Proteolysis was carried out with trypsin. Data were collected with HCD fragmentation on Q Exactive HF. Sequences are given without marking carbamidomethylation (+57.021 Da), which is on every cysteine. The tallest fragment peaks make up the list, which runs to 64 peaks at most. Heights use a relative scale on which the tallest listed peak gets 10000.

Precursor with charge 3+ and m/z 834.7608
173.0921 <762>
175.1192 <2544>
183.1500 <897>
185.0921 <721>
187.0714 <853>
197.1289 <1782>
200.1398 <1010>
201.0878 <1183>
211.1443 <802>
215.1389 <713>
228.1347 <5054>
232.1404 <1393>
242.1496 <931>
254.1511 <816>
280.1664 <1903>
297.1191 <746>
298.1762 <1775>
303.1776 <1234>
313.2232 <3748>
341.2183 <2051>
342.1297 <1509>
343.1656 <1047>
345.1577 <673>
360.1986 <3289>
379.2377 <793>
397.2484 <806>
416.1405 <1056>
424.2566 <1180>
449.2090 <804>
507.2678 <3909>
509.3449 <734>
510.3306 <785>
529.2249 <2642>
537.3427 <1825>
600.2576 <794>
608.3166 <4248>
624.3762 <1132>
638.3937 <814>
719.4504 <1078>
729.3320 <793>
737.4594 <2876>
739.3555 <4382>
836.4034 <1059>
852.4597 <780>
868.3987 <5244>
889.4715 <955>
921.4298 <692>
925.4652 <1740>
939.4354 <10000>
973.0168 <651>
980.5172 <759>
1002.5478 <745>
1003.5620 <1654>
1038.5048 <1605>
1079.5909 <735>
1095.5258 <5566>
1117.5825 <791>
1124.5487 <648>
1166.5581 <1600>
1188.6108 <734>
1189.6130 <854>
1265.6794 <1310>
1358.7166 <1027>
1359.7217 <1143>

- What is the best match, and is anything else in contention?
  IGGLPVTVLNDADAAGVAEMTFGAGR
Reliability: secure
Next best: none found

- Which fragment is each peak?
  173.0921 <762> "internal AE-CO"
175.1192 <2544> "y1"
183.1500 <897> "internal LP-CO"
185.0921 <721> "none"
187.0714 <853> "internal DA"
197.1289 <1782> "internal PV"
200.1398 <1010> "a3"
201.0878 <1183> "internal AE"
211.1443 <802> "internal LP"
215.1389 <713> "none"
228.1347 <5054> "b3"
232.1404 <1393> "y2"
242.1496 <931> "none"
254.1511 <816> "none"
280.1664 <1903> "internal PVT-H2O"
297.1191 <746> "none"
298.1762 <1775> "internal PVT"
303.1776 <1234> "y3"
313.2232 <3748> "a4"
341.2183 <2051> "b4"
342.1297 <1509> "none"
343.1656 <1047> "none"
345.1577 <673> "none"
360.1986 <3289> "y4"
379.2377 <793> "none"
397.2484 <806> "none"
416.1405 <1056> "internal NDAD"
424.2566 <1180> "none"
449.2090 <804> "none"
507.2678 <3909> "y5"
509.3449 <734> "a6"
510.3306 <785> "internal PVTVL"
529.2249 <2642> "none"
537.3427 <1825> "b6"
600.2576 <794> "none"
608.3166 <4248> "y6"
624.3762 <1132> "internal PVTVLN"
638.3937 <814> "b7"
719.4504 <1078> "b8-H2O"
729.3320 <793> "none"
737.4594 <2876> "b8"
739.3555 <4382> "y7"
836.4034 <1059> "none"
852.4597 <780> "none"
868.3987 <5244> "y8"
889.4715 <955> "none"
921.4298 <692> "y9-H2O"
925.4652 <1740> "none"
939.4354 <10000> "y9"
973.0168 <651> "none"
980.5172 <759> "none"
1002.5478 <745> "none"
1003.5620 <1654> "none"
1038.5048 <1605> "y10"
1079.5909 <735> "none"
1095.5258 <5566> "y11"
1117.5825 <791> "none"
1124.5487 <648> "none"
1166.5581 <1600> "y12"
1188.6108 <734> "none"
1189.6130 <854> "none"
1265.6794 <1310> "b13"
1358.7166 <1027> "none"
1359.7217 <1143> "none"

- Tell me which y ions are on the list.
  y1, y2, y3, y4, y5, y6, y7, y8, y9, y10, y11 and y12.

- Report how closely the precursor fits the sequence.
  The m/z should be 834.7601 in theory, so the error is +0.9 ppm.

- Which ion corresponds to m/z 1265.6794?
  For m/z 1265.6794, the assignment is b13: the first 13 residues (IGGLPVTVLNDAD), charge 1+.